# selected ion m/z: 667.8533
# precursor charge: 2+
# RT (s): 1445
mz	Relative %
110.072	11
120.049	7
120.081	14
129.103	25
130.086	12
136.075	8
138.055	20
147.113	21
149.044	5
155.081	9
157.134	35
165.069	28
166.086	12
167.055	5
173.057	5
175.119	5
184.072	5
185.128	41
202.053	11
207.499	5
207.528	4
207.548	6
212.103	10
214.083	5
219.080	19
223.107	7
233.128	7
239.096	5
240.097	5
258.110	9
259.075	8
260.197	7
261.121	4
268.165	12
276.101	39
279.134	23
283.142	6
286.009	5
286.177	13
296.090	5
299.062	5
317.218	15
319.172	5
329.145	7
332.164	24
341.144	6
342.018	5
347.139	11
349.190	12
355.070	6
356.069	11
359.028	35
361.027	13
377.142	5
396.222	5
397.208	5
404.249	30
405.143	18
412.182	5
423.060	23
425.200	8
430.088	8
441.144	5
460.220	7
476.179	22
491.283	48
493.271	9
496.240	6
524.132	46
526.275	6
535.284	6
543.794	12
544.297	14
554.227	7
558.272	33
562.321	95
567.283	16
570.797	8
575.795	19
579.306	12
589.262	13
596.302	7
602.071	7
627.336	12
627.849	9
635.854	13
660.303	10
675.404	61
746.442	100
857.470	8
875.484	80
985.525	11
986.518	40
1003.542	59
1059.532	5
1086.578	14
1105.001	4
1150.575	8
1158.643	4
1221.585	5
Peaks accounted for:
* 147.113 = y1
* 260.197 = y2
* 317.218 = y3
* 404.249 = y4
* 491.283 = y5
* 562.321 = y6
* 675.404 = y7
* 746.442 = y8
* 875.484 = y9
* 1003.542 = y10
* 1150.575 = y11
* 575.795 = y11++
* 185.128 = b2
* 332.164 = b3
* 460.220 = b4
* 589.262 = b5
* 660.303 = b6
* 129.103 = y1-H2O
* 130.086 = y1-NH3
* 857.470 = y9-H2O
* 985.525 = y10-H2O
* 986.518 = y10-NH3
* 493.271 = y10-H2O++
* 1086.578 = y11-CH4SO
* 543.794 = y11-CH4SO++
* 567.283 = y11-NH3++
* 268.165 = b3-CH4SO
* 396.222 = b4-CH4SO
* 596.302 = b6-CH4SO
* 157.134 = a2
* 635.854 = precursor-CH4SO++
* 219.080 = int(AM[Oxidation])
* 240.097 = int(QE-H2O)
* 258.110 = int(QE)
* 276.101 = int(M[Oxidation]Q)
* 329.145 = int(QEA)
* 347.139 = int(AM[Oxidation]Q)
* 405.143 = int(M[Oxidation]QE)
* 476.179 = int(AM[Oxidation]QE)
* 544.297 = y11-CH4SO++ 13C
Assignment: LAM[Oxidation]QEAIASSGLK
ID confidence: 0.99
Modified residues: oxidation on M3
Formula: C56H99N15O20S
Monoisotopic mass: 1333.6912 Da
Matched intensity: 63%
Backbone bonds with an ion: 11 of 12
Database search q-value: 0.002
Cleavage: one end was not made by the enzyme

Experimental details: The digest was prepared with trypsin. Data were collected with HCD fragmentation on Q Exactive.